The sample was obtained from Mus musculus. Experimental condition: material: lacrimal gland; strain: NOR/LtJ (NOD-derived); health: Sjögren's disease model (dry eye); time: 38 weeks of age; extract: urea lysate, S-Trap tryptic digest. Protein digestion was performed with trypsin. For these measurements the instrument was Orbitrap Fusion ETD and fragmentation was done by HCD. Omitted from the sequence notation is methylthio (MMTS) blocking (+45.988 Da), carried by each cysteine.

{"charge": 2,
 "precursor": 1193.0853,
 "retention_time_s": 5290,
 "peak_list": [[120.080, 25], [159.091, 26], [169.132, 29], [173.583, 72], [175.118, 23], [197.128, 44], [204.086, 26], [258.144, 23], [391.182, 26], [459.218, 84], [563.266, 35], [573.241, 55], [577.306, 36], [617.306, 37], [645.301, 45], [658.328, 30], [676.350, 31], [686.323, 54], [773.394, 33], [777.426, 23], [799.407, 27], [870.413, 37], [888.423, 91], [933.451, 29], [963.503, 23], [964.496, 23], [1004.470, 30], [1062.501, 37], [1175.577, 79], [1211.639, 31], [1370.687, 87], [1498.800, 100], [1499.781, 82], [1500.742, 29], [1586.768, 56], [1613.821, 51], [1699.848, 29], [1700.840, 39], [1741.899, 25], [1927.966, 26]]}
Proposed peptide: QEYVVIQAAEDLAATSGDSVYR (60%); AEMLAQERLADQMVM[Oxidation]EFTKK (5%); something else (35%)
Another sequence also explains some of the peaks.
Peak annotations, taking the likeliest candidate:
* 933.451 = y18²⁺
* 175.118 = y1